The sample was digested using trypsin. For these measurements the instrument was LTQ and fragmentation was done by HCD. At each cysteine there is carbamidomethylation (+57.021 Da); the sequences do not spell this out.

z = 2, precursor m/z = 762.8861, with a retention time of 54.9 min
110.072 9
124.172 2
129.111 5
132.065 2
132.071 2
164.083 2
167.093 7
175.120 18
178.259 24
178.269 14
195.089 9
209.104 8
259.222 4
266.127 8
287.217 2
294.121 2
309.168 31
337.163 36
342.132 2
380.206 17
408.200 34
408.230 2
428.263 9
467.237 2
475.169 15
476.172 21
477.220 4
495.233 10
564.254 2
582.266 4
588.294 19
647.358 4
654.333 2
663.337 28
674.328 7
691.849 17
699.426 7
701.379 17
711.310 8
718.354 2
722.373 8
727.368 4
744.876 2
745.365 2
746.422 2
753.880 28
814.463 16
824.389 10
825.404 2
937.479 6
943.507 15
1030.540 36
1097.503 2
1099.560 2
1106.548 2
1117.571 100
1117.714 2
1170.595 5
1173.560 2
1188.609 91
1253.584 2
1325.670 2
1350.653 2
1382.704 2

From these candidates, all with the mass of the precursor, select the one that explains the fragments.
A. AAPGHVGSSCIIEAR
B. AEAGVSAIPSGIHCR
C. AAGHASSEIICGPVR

The answer is C.

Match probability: 99%
Fragment assignments:
175.120 y1
428.263 y4
588.294 y5
701.379 y6
814.463 y7
943.507 y8
1030.540 y9
1117.571 y10
1188.609 y11
1325.670 y12
663.337 y12²⁺
691.849 y13²⁺
727.368 y14²⁺
337.163 b4
408.200 b5
495.233 b6
582.266 b7
711.310 b8
824.389 b9
937.479 b10
1097.503 b11
1350.653 b14
1099.560 y10-H2O
1170.595 y11-H2O
654.333 y12-H2O²⁺
477.220 b6-H2O
564.254 b7-H2O
309.168 a4
380.206 a5
467.237 a6
753.880 parent-H2O²⁺
167.093 internal GH-CO
195.089 internal GH
209.104 internal HA
266.127 internal AGH
110.072 H immonium